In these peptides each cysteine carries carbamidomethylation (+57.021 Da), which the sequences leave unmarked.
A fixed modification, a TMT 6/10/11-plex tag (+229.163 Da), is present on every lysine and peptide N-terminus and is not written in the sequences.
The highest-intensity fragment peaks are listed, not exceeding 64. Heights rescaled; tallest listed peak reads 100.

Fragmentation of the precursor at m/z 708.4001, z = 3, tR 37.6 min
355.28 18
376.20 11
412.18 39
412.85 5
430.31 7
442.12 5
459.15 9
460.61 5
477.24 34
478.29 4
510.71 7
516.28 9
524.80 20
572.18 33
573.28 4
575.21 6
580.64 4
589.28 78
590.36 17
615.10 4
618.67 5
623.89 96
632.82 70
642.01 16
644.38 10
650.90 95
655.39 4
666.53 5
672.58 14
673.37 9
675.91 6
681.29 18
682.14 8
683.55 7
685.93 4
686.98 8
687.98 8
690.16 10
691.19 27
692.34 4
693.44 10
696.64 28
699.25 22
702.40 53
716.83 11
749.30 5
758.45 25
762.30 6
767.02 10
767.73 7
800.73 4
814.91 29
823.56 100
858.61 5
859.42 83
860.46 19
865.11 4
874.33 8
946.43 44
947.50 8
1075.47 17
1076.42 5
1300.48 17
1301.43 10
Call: SAALHNPQESPATLTK
Est. probability: 0.99
Mods: only the fixed ones
Precursor mass error: -0.2 ppm
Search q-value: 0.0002
Species: Mus musculus
Specificity: one end was not made by the enzyme
Order not fixed by the main ion series: S1-A3, T13-L14
Peak assignments: 355.28 b5++, 376.20 y1, 412.18 b6++, 430.31 y6++, 459.15 b3, 460.61 b7++, 477.24 y2, 478.29 y2 isotope, 516.28 b8-NH3++ or b8-H2O++, 524.80 b8++, 572.18 b4, 589.28 b9++, 623.89 b10-H2O++, 632.82 b10++, 650.90 y10++, 681.29 b11++ or a5, 691.19 y4 or b5-H2O, 702.40 parent-H2O+++, 716.83 b12++, 758.45 b13-H2O++, 762.30 y5, 814.91 b14-H2O++, 823.56 b14++ or b6, 859.42 y6, 860.46 y6 isotope, 874.33 b15++, 946.43 y7, 947.50 y7 isotope, 1075.47 y8, 1076.42 y8 isotope, 1300.48 y10, 1301.43 y10 isotope

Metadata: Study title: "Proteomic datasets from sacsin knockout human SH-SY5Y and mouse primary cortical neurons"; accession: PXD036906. The sample originates from Mus musculus. Cleavage enzyme: trypsin. Fragmentation by CID. Expect fragment mass errors of up to 0.5 m/z.